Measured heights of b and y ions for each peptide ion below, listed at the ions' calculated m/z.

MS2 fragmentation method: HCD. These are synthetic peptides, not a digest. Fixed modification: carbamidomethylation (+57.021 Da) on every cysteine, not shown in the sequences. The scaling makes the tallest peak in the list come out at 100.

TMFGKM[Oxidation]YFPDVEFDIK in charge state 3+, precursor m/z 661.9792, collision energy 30
    147.113 [19] y1
    233.095 [17] b2
    260.197 [33] y2
    283.144 [6] b5^2
    375.224 [6] y3
    380.164 [2] b3
    438.193 [3] b7^2
    481.745 [46] y8^2
    522.292 [13] y4
    555.279 [3] y9^2
    560.254 [6] b9^2
    651.335 [17] y5
    712.316 [9] b6
    750.403 [22] y6
    774.376 [11] y12^2
    865.430 [26] y7
    875.379 [22] b7
    876.421 [20] y14^2
    962.483 [100] y8
    1022.447 [13] b8
    1109.551 [9] y9
    1272.615 [7] y10

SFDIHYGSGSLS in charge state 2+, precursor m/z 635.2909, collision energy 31
    106.050 [40] y1
    110.071 [30] immonium H
    219.134 [57] y2
    235.108 [31] b2
    350.135 [36] b3
    454.201 [6] b8^2
    600.278 [49] b5
    763.341 [33] b6
    807.363 [10] y8
    820.362 [10] b7
    907.394 [12] b8
    920.447 [7] y9
    964.416 [27] b9
    1035.474 [22] y10
    1051.448 [100] b10
    1164.532 [6] b11

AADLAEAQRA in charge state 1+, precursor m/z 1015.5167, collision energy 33
    143.081 [5] b2
    246.156 [5] y2
    258.108 [10] b3
    371.193 [20] b4
    442.230 [16] b5
    574.294 [4] y5
    645.331 [6] y6
    770.368 [3] b8
    926.469 [27] b9
    944.480 [100] y9